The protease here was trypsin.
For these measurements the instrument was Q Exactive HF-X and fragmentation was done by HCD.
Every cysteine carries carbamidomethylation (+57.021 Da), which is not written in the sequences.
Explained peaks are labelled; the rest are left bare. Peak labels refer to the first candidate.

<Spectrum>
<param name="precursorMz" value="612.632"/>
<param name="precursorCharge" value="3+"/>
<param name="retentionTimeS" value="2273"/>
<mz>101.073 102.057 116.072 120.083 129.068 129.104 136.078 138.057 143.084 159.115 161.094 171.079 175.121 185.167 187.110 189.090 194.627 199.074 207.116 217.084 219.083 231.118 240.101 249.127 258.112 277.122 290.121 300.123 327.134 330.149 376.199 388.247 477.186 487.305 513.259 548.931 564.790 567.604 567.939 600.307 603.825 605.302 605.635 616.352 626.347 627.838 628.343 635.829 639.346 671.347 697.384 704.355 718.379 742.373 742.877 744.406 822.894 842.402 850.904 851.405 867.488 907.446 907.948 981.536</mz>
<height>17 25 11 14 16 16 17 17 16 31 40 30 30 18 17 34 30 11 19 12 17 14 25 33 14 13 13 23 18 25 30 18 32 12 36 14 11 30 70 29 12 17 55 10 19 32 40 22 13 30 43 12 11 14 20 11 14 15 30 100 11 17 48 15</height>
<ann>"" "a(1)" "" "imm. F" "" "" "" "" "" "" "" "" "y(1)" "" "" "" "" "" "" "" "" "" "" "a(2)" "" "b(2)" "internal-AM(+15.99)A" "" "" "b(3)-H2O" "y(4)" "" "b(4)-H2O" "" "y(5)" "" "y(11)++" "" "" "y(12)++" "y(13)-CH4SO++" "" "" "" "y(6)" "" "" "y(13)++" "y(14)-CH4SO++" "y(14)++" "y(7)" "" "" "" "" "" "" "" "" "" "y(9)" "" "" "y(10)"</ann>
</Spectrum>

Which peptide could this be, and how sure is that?
  EFAM(+15.99)AAAM(+15.99)NGIALHGGSR (0.99)